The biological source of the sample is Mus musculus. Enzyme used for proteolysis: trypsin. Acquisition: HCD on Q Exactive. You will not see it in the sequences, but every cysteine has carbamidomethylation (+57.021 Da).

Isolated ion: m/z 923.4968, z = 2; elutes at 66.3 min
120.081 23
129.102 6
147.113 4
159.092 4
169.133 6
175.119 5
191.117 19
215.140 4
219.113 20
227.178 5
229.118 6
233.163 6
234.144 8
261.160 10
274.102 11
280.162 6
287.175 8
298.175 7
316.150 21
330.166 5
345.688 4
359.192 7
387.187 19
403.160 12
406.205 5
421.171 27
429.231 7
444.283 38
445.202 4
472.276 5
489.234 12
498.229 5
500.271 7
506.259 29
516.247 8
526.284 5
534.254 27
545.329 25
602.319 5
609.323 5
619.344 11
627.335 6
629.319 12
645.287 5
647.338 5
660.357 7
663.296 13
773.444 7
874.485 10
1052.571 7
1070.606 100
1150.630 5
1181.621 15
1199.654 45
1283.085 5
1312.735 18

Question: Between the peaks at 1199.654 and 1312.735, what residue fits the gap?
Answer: The separation is 113.081, consistent with leucine or isoleucine (L/I) at residue mass 113.084.

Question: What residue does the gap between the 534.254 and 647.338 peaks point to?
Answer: A difference of 113.084 is observed; it matches leucine or isoleucine (L/I), residue mass 113.084.

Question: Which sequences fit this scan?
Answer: FASDLIEPVTLDTPLSK
Posterior probability: 0.99

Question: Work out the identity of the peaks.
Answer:
immonium F 120.081
y1-H2O 129.102
y1 147.113
a2 191.117
int. TL 215.140
b2 219.113
int. DL 229.118
y2 234.144
int. ASD 274.102
int. PVT 298.175
int. SDL 316.150
int. TLD 330.166
int. ASDL 387.187
b4-H2O 403.160
b4 421.171
y8-NH3 2+ 429.231
y4 444.283
a5 506.259
b5-H2O 516.247
int. PVTLD 526.284
b5 534.254
y5 545.329
a6 619.344
int. PVTLDT 627.335
b6 647.338
y6 660.357
y7 773.444
y8 874.485
y10 1070.606
y11 1199.654
y12 1312.735

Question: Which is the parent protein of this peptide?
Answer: Telomere-associated protein RIF1 (Rif1, Q6PR54), residues 2347 to 2363.

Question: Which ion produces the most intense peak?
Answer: What appears at m/z 1070.606 is y10, namely the last 10 residues (PVTLDTPLSK), charge 1+.

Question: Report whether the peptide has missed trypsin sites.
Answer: Count: 0.

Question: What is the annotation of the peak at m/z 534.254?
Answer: The m/z 534.254 peak is b5, meaning the first 5 residues (FASDL), charge 1+.